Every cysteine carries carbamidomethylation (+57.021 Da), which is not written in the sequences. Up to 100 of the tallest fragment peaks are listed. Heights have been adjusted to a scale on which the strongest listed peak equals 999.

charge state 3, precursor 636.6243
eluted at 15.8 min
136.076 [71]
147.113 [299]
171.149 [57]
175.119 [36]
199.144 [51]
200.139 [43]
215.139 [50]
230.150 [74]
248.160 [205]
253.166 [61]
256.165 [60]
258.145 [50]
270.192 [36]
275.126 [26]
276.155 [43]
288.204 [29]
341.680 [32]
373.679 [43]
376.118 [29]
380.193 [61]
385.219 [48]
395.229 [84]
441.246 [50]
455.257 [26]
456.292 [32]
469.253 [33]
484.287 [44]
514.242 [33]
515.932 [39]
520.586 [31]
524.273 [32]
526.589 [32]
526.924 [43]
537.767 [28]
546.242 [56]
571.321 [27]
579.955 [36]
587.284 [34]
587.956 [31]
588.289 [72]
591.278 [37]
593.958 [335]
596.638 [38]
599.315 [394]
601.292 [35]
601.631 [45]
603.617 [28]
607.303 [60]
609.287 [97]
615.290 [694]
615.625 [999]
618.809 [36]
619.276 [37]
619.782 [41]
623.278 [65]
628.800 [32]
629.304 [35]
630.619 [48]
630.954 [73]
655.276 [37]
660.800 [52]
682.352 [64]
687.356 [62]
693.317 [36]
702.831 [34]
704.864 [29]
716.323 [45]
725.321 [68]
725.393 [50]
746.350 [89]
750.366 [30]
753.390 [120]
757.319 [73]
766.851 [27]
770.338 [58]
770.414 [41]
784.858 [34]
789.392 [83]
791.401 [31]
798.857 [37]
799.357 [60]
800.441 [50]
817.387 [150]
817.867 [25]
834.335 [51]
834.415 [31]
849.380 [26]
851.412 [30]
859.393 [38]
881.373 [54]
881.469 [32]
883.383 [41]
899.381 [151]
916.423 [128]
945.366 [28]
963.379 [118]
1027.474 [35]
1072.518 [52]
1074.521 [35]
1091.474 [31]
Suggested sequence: IRDVDM(ox)AKEM(diox)MEYTK
Est. probability: 60%
Other contenders: IRDVDM(ox)AKEMM(diox)EYTK, 30%
Species: Thermoclostridium stercorarium
Peak labels (best match): 136.076 -> immonium Y; 147.113 -> y1; 230.150 -> y2-H2O; 248.160 -> y2; 253.166 -> b2-NH3; 270.192 -> b2; 373.679 -> b6 2+; 385.219 -> b3; 456.292 -> a4; 484.287 -> b4; 537.767 -> b9 2+; 546.242 -> y8 2+; 571.321 -> a5; 599.315 -> b5; 615.290 -> precursor-CH4SO 3+; 615.625 -> precursor-CH4SO 3+ isotope; 619.276 -> b10 2+; 619.782 -> b10 2+ isotope; 623.278 -> y10-CH4SO 2+; 630.619 -> precursor-H2O 3+; 630.954 -> precursor-H2O 3+ isotope; 655.276 -> y10 2+; 682.352 -> b6-CH4SO; 746.350 -> b6; 753.390 -> b7-CH4SO; 789.392 -> a7; 817.387 -> b7; 834.335 -> y6; 881.373 -> b14 2+; 945.366 -> y7-H2O; 963.379 -> y7; 1074.521 -> b9; 1091.474 -> y8

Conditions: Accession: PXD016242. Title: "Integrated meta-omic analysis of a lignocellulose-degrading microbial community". Recorded for this sample: organism: SEM1b microbial consortium (Ruminiclostridium thermocellum, Coprothermobacter proteolyticus, Methanothermobacter thermautotrophicus and others); material: cells from culture; medium: spruce cellulose medium; time: 23 h. Digestion enzyme: trypsin. Instrument used: Q Exactive. Fragmentation used: HCD.